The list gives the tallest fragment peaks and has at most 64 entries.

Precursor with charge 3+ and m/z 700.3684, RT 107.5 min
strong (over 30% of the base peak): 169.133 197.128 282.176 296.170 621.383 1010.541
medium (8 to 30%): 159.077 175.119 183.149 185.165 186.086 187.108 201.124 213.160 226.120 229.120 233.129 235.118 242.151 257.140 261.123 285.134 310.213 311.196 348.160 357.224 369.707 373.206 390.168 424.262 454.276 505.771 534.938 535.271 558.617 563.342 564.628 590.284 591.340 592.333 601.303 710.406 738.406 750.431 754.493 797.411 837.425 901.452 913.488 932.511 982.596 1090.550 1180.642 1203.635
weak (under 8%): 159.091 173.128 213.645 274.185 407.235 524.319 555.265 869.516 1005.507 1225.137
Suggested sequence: VSLM[Oxidation]LEETGLPYEPHLVR, probable
Chemical formula: C94H151N23O29S; Cleavages seen: 8 of 17; From protein: Glutathione S-transferase enzyme with thioredoxin-like domain protein (gst, Q1LDI5); Order taken from the database: V1-S2, L3-T8, G9-L10, P14-L16
Labelled peaks:
| m/z | ion |
|---|---|
| 175.12 | y1 |
| 187.11 | b2 |
| 274.19 | y2 |
| 282.18 | b3-H2O |
| 311.20 | y5^2+ |
| 348.16 | SLM[Oxidation] internal |
| 390.17 | M[Oxidation]LE internal |
| 505.77 | y8^2+ |
| 621.38 | y5 |
| 750.43 | y6 |
| 913.49 | y7 |
| 1010.54 | y8 |
| 1180.64 | y10 |

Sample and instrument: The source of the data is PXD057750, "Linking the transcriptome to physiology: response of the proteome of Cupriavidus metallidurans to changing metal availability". Source organism: Cupriavidus metallidurans CH34. The sample: medium: Tris-buffered mineral salt medium with sodium gluconate. Proteins were cut into peptides with trypsin. The mass spectrometer used was Orbitrap Exploris 480, with HCD as the fragmentation method.